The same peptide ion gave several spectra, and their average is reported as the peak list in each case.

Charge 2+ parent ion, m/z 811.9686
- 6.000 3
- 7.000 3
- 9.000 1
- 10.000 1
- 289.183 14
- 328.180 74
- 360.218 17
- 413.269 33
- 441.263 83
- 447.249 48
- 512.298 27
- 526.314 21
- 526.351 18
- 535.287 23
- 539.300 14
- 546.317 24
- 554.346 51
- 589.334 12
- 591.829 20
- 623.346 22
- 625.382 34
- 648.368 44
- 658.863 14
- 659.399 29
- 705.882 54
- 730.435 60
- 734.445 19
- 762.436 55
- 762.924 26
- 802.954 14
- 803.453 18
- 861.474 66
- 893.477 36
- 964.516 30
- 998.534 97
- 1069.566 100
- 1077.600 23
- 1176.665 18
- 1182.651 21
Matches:
#1 VLDLIAHMALVSAAAK (near certain)
Modifications: none; Bonds covered: 12 of 15; Order taken from the database: V1-L2, A14-K16
Explained peaks: y(11) 1069.566, y(10) 998.534, b(4) 441.263, b(3) 328.180, y(9) 861.474, y(8) 730.435, b(7) 762.436, y(14) 2+ 705.882, b(5) 554.346, y(5) 447.249, y(13) 2+ 648.368, b(8) 893.477, b(6) 625.382, a(4) 413.269, b(9) 964.516, y(7) 659.399, y(6) 546.317, b(10) 1077.600, y(11) 2+ 535.287, b(12)-H2O 2+ 623.346, y(12) 1182.651, y(12) 2+ 591.829, a(7) 734.445, b(11) 1176.665, precursor-H2O 2+ isotope 803.453, a(5) 526.351, y(4) 360.218, y(3) 289.183, precursor-H2O 2+ 802.954, b(10) 2+ 539.300, b(13)-H2O 2+ 658.863

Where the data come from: Sample origin: Zea mays. How were the ions fragmented? By CID.